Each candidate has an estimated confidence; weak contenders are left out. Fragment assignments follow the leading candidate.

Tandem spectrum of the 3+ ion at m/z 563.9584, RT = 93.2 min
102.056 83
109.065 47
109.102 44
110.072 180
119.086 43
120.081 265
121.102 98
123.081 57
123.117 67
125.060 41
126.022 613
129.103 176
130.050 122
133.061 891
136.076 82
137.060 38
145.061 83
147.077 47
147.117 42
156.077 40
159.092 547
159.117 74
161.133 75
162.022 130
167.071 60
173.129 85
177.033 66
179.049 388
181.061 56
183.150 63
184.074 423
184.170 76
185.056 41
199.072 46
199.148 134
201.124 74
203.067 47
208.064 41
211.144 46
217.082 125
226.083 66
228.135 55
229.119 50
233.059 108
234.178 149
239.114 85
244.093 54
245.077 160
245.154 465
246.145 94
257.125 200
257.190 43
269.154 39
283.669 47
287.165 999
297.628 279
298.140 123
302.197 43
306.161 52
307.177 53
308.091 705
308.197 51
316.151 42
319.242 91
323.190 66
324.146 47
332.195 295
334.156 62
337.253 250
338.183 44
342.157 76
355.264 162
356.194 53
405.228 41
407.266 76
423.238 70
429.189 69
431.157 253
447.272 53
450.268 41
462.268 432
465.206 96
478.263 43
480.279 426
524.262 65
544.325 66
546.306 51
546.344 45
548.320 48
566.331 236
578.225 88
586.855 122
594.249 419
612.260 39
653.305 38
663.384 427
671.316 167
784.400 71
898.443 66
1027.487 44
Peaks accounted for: y6 = 663.384, y6^2 = 332.195, immonium F = 120.081, y5 = 566.331, y2 = 257.125, immonium H = 110.072, b6 = 671.316, y2-18 = 239.114, y1-18 = 102.056, b3 = 342.157, b7 = 784.400, b4 = 429.189, y6-18^2 = 323.190, b8 = 898.443, b5-18 = 524.262, y3 = 356.194, y5-18 = 548.320, b3-18 = 324.146, y5^2 = 283.669, b9 = 1027.487, y3-18 = 338.183, b6-18 = 653.305
Interpretation: GFHSIELNEPPLVHT (almost certain, 99%)
Modified residues: none | Elemental formula: C77H116N20O23 | Calculated mass: 1688.8522 Da | Mass error: +0.7 ppm | Explained intensity: 19% | Bond coverage: 9 of 14 | Neutral mass: 1688.853 Da | Order not shown by the fragments: G1-H3, I5-E6, P11-L12, H14-T15

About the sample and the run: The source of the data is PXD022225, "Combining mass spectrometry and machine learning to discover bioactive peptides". Biological source: Mus musculus. The sample: material: liver; strain: C57BL/KS; genotype: Lepr db/+; health: lean control; time: age 15 weeks. The spectra come from peptides that were not subjected to protease digestion. Tandem mass spectra were obtained by HCD.